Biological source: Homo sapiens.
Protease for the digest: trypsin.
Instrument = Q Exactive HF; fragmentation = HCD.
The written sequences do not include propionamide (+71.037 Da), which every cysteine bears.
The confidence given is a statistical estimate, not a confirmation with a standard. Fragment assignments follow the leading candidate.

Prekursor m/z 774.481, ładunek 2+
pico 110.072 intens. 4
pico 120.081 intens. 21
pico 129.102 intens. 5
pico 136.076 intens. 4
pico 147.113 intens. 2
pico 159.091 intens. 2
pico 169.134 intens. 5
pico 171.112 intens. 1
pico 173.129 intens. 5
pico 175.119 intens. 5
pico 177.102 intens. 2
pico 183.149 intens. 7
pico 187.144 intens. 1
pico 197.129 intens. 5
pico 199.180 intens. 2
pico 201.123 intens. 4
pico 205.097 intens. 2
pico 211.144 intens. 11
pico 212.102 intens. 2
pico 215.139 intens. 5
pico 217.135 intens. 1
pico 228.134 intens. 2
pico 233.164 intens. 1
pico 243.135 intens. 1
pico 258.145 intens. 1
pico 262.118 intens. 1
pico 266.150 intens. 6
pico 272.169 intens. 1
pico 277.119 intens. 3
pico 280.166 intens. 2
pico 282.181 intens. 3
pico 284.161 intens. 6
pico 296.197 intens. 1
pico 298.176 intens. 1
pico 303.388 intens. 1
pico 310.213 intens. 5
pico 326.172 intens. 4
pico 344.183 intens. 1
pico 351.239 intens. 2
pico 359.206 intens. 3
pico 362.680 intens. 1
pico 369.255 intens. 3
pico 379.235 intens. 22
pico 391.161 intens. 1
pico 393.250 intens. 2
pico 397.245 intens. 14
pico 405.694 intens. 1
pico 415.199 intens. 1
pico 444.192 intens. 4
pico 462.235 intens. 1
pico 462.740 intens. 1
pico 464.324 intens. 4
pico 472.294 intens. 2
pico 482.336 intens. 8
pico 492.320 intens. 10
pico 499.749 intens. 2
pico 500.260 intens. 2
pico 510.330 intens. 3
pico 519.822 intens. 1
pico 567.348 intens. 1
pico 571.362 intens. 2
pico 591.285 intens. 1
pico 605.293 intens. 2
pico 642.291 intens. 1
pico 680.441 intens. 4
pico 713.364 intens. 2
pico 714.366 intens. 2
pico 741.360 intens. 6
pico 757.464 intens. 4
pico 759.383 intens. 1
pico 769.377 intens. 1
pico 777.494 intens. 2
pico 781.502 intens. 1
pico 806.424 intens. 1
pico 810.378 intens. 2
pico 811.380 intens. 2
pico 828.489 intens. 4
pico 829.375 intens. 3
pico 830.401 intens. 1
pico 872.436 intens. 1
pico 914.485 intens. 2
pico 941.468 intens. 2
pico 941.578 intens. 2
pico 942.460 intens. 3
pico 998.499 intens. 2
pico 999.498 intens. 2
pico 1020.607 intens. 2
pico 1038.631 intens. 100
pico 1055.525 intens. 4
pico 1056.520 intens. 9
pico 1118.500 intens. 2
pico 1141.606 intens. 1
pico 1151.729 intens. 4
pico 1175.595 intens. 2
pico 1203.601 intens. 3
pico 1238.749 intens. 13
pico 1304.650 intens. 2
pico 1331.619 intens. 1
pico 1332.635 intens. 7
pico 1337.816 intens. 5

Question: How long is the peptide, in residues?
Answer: Its length is 15 residues.

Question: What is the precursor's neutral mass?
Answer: With 1.00728 as the proton mass, (m/z − 1.00728) × 2 = 1546.947 Da.

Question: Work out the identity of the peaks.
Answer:
  1038.631 y10
  379.235 y7++
  397.245 b4
  1238.749 y12
  211.144 b2
  492.320 b5-H2O
  482.336 a5
  183.149 a2
  266.150 int(PVS-H2O)
  284.161 int(PVS)
  197.129 int(PV)
  175.119 y1
  1337.816 y13
  310.213 b3
  169.134 int(PV-CO)
  173.129 int(SI-CO)
  1151.729 y11
  201.123 int(SI)
  757.464 y7
  828.489 y8
  510.330 b5
  359.206 y3
  282.181 int(PLA)
  280.166 int(SIP-H2O)
  571.362 y5
  472.294 y4
  941.578 y9
  1020.607 y10-H2O
  298.176 int(SIP)
  519.822 y10++
  567.348 y11-H2O++
  258.145 int(ASV)

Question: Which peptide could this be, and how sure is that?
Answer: LPVSIPLASVVLPSR - 99%

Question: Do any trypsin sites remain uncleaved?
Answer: There are none.

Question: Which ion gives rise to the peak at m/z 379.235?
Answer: mz=379.235; ion=y7++; description=the last 7 residues (SVVLPSR), charge 2+

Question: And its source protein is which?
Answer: Histone-lysine N-methyltransferase, H3 lysine-79 specific (DOT1L, Q8TEK3), residues 879 to 893.

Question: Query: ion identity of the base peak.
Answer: The peak at m/z 1038.631 is assigned to y10, which represents the last 10 residues (PLASVVLPSR), charge 1+.